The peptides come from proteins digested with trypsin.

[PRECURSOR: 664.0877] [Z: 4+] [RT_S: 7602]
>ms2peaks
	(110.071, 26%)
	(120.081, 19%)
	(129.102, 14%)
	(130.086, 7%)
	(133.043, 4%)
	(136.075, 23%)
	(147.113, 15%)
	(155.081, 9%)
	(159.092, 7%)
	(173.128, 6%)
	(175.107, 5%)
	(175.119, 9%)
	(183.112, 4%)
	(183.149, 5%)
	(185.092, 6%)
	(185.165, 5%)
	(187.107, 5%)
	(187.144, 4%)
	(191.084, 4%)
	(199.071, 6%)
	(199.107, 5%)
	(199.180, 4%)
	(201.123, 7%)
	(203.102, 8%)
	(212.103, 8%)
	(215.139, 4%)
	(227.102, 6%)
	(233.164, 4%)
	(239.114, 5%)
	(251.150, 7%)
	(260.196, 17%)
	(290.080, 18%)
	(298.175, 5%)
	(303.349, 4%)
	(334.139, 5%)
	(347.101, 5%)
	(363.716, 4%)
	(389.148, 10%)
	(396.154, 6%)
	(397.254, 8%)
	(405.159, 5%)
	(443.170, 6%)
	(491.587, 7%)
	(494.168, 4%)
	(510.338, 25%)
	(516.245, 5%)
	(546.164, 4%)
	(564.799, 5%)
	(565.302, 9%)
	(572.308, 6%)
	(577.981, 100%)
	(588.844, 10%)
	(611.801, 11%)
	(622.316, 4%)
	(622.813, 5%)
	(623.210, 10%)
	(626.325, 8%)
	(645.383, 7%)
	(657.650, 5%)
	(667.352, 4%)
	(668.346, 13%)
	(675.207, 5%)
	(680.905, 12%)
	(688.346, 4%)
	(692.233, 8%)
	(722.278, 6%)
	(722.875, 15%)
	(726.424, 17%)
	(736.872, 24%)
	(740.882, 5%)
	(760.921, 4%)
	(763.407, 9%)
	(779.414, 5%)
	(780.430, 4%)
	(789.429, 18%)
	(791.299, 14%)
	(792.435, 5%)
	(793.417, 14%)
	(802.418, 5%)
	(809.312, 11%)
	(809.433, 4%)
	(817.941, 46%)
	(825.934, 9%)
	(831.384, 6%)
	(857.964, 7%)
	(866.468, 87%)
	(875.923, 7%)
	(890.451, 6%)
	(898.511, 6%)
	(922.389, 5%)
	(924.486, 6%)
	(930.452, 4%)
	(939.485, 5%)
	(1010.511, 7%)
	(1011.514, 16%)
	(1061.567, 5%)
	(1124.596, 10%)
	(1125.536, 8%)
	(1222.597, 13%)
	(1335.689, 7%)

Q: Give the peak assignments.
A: 147.113 = y1 +K, 260.196 = y2 +L, 397.254 = y3 +H, 510.338 = y4 +L, 588.844 = y10^2+, 645.383 = y11^2+ +I, 680.905 = y12^2+ +A, 760.921 = y13^2+ +C(+57.02), 789.429 = y14^2+ +G, 817.941 = y15^2+ +G, 866.468 = y16^2+ +P, 577.981 = y16^3+, 334.139 = b3 +FGE, 494.168 = b4 +C(+57.02), 623.210 = b5 +E, 722.278 = b6 +V, 809.312 = b7 +S, 922.389 = b8 +L, 129.102 = y1-18, 130.086 = y1-17, 780.430 = y14-18^2+, 809.433 = y15-17^2+, 791.299 = b7-18, 155.081 = int PG, 173.128 = int SL-28, 183.112 = int SL-18, 187.107 = int VS, 201.123 = int SL, 212.103 = int PGG, 251.150 = int LH, 290.080 = int EC(+57.02), 298.175 = int SLP, 347.101 = int GEC(+57.02), 389.148 = int C(+57.02)EV, 443.170 = int PGGC(+57.02)A, 110.071 = immonium H, 120.081 = immonium F, 133.043 = immonium C(cam)

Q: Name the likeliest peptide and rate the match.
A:
1. FGEC(+57.02)EVSLPGGC(+57.02)AIGQRPIDLHLK (confident)